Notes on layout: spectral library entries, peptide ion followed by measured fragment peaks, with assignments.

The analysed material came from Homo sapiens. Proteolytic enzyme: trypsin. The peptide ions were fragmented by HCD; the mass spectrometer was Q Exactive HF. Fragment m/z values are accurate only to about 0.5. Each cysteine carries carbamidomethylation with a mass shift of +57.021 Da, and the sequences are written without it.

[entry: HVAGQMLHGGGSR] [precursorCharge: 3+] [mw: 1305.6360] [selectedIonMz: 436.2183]
# peak_mz;relative abundance [%];label
129.1;15;
138.1;5;
158.1;7;y_1-NH3
164.1;19;
171.2;7;
175.2;15;y_1
186.1;11;
192.2;7;
195.1;9;
209.1;77;a_2
210.2;9;
223.2;5;
234.2;5;
237.2;35;b_2
245.2;8;y_2-NH3
251.1;6;
252.2;6;
257.1;24;
285.8;52;y_6(2+)
290.2;9;b_3-H2O
308.2;5;b_3
312.2;5;
317.1;5;
319.3;5;y_3
342.2;7;y_7(2+)
356.2;5;
365.2;7;b_4
371.2;5;
372.3;5;
376.2;16;y_4
382.2;13;
388.2;7;
399.2;6;
408.3;5;
413.2;6;
416.2;10;y_5-NH3
418.3;6;
433.2;100;y_5
434.2;16;y_5 M+1
462.9;8;
463.7;6;
493.2;29;b_5
494.3;6;b_5 M+1
500.1;6;y_10(2+)
501.1;5;
510.3;5;
527.3;5;
535.7;11;y_11(2+)
548.3;9;
553.3;11;y_6-NH3
570.2;77;y_6
571.2;21;y_6 M+1
596.3;7;
624.3;19;b_6
625.3;5;b_6 M+1
643.4;8;
683.4;30;y_7
684.3;10;y_7 M+1
709.4;5;
737.4;5;b_7
742.5;5;
814.4;20;y_8
815.4;9;y_8 M+1
999.4;8;y_10
END
Probability correct: 99%

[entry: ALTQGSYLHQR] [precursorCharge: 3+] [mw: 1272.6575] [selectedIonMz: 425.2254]
# peak_mz;relative abundance [%];label
120.2;12;
129.1;18;
130.1;11;
136.2;46;imm Y
143.1;14;
147.2;9;
157.1;100;a_2 or y_1-H2O
158.1;16;
159.0;12;
170.2;8;
175.1;38;y_1
185.2;33;b_2
186.1;9;
187.2;10;
195.1;16;
212.1;10;
213.1;11;
220.8;21;y_3(2+)
223.2;11;
225.2;7;
230.1;19;
249.1;8;
251.2;14;
255.1;13;
266.2;8;
268.2;11;b_3-H2O
269.1;9;
277.2;13;y_4(2+)
286.1;14;b_3
290.3;13;
303.2;54;y_2
304.1;10;
338.0;16;
372.1;8;
390.2;7;
391.2;12;
393.4;8;y_6-H2O(2+)
402.4;11;y_6(2+)
407.3;9;
422.1;10;
430.9;16;y_7(2+)
440.2;74;y_3
441.2;19;y_3 M+1
477.4;9;
486.1;44;b_9(2+)
486.9;11;
517.4;8;
519.2;8;
537.1;7;
550.2;11;b_10(2+)
553.2;44;y_4
554.3;14;y_4 M+1
613.3;9;
614.3;14;
630.5;7;
663.3;9;
716.4;22;y_5
717.4;11;y_5 M+1
803.4;20;y_6
804.5;10;y_6 M+1
843.4;8;y_7-NH3
860.4;73;y_7
861.4;36;y_7 M+1
971.4;10;b_9
END
Probability correct: 99%

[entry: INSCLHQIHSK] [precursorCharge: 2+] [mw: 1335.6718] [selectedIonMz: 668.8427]
# peak_mz;relative abundance [%];label
129.2;47;y_1-H2O
149.1;33;
165.0;39;
175.3;25;
221.2;37;
225.1;36;
228.2;38;b_2
234.2;72;y_2
279.1;65;
285.0;23;
286.0;24;
341.1;64;
342.0;53;
343.1;41;
353.2;21;y_3-H2O
355.1;45;
356.1;23;
359.0;100;
359.9;74;
361.1;63;
371.1;30;y_3
375.4;25;y_6(2+)
379.1;23;
383.6;37;
402.5;23;
431.1;24;
476.6;22;
484.3;29;y_4
485.3;30;
492.0;22;
496.2;21;
520.4;29;
536.0;20;
540.3;25;
546.3;24;
548.0;27;
555.4;35;y_9(2+)
562.4;23;
564.4;36;
565.7;24;
569.0;28;
570.2;26;
578.2;24;
594.3;40;
595.3;79;
596.4;31;
598.4;36;
603.6;30;
604.4;78;
605.3;51;
612.4;45;y_5
617.5;21;
626.3;23;
632.8;22;
633.9;22;
640.6;40;
650.3;31;
651.5;31;
653.3;24;
680.4;34;
749.5;51;y_6
853.5;32;b_7
966.4;31;b_8
1109.7;27;y_9
END
Probability correct: 99%

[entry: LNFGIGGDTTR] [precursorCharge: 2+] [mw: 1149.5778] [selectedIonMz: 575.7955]
# peak_mz;relative abundance [%];label
129.2;7;
130.2;21;
133.1;8;
136.1;62;
143.2;9;
156.1;8;
159.1;37;
170.2;12;
171.1;9;
175.1;25;y_1
183.1;23;
187.2;14;
199.2;9;
200.1;13;a_2
201.2;17;
204.1;7;
205.1;8;
211.2;19;
214.1;74;
228.1;49;b_2
229.1;13;
230.1;12;
234.1;12;
235.1;68;
258.2;14;y_2-H2O
259.2;8;
262.1;12;
263.1;22;
286.1;7;
316.1;8;
319.1;13;
327.2;9;
328.1;16;
330.2;8;
332.1;8;
342.1;9;
345.2;63;
347.2;12;a_3
356.1;27;
358.1;7;b_3-NH3
373.1;43;
377.2;32;y_3
378.2;9;y_3 M+1
387.1;13;
399.1;9;
415.2;12;b_4-NH3
416.2;13;
444.2;12;
474.2;7;y_4-H2O
545.3;14;b_5
549.2;11;y_5
606.3;100;y_6
607.2;23;y_6 M+1
719.4;22;y_7
720.4;7;y_7 M+1
731.4;23;
776.4;65;y_8
777.4;28;y_8 M+1
802.4;10;
889.4;99;
890.5;12;
923.4;44;y_9
924.5;25;y_9 M+1
1038.6;8;
END
Probability correct: 99%